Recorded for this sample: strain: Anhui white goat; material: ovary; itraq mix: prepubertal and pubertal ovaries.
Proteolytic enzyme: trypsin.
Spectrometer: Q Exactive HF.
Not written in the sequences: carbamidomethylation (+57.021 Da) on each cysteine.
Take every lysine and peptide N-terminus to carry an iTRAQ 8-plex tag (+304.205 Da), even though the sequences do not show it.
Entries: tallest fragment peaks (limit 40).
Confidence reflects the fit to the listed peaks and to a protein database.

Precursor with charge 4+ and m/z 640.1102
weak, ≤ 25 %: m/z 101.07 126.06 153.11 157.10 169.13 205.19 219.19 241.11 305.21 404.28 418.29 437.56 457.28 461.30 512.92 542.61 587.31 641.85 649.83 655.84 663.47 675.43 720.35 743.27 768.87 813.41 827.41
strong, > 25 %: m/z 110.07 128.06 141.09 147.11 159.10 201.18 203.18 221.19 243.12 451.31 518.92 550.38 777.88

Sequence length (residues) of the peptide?
Its length is 17 residues.

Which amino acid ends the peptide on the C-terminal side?
K (lysine).

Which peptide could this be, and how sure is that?
#1 VGLTHTMEHEDVIQIVK (0.99)

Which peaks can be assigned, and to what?
518.92 (b11(3+)); 777.88 (b11(2+)); 451.31 (y1); 110.07 (imm(H)); 550.38 (y2); 101.07 (imm(Q)); 587.31 (b8(2+)); 461.30 (b2); 404.28 (b1); 457.28 (b6(2+)); 827.41 (b12(2+)); 437.56 (b9(3+)); 655.84 (b9(2+)); 663.47 (y3); 768.87 (b11-H2O(2+)); 720.35 (b10(2+)); 675.43 (b4)

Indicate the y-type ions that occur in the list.
y1, y2 and y3.